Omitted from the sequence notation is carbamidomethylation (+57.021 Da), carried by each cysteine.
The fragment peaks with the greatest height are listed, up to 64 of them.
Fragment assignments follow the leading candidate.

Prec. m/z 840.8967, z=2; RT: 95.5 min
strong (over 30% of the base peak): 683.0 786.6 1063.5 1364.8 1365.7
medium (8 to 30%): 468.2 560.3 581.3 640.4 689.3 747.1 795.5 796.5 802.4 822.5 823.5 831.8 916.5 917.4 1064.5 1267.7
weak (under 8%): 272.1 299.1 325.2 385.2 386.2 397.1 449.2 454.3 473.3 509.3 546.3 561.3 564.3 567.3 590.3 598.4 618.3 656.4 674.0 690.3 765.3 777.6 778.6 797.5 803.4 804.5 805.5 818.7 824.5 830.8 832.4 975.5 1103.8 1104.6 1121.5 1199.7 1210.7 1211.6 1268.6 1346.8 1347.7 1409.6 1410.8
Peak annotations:
* 272.1 = y2
* 473.3 = y4
* 560.3 = y5
* 689.3 = y6
* 802.4 = y7
* 916.5 = y8
* 1063.5 = y9
* 1210.7 = y10
* 1267.7 = y11
* 1364.8 = y12
* 683.0 = y12++
* 747.1 = y13++
* 618.3 = b5
* 765.3 = b6
* 1121.5 = b9
* 1409.6 = b12
* 1347.7 = y12-NH3
* 299.1 = b2-H2O
* 397.1 = b3-NH3
* 454.3 = b4-NH3
* 975.5 = b8-NH3
* 590.3 = a5
* 831.8 = precursor-H2O++
* 561.3 = y5 iso1
* 690.3 = y6 iso1
* 803.4 = y7 iso1
* 917.4 = y8 iso1
* 1064.5 = y9 iso1
* 1211.6 = y10 iso1
* 1268.6 = y11 iso1
* 1365.7 = y12 iso1
* 1410.8 = b12 iso1
Suggested sequence: (+27.99)-CKPGFFNLESSNPR
Assignment confidence: very likely, 90%
PTMs: formylation on the N-terminus; Formula: C73H109N21O23S; Theoretical neutral mass: 1679.7726 Da; Precursor error: +3.7 ppm; Intensity explained: 69%; Organism: Homo sapiens; Measured neutral mass: 1679.779 Da; Order taken from the database: S11-N12, P13-R14

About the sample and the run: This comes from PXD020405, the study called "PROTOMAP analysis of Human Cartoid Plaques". organism=Homo sapiens. Sample conditions: material: carotid atherosclerotic plaque tissue; clinical group: carotid atherosclerosis; method: SDS-PAGE in-gel tryptic digest, label-free LC-MS/MS; fraction: gel band 1. Proteins were subjected to digestion with trypsin. Fragmented by CID. Low-resolution MS/MS; allow 0.5 m/z on fragment masses.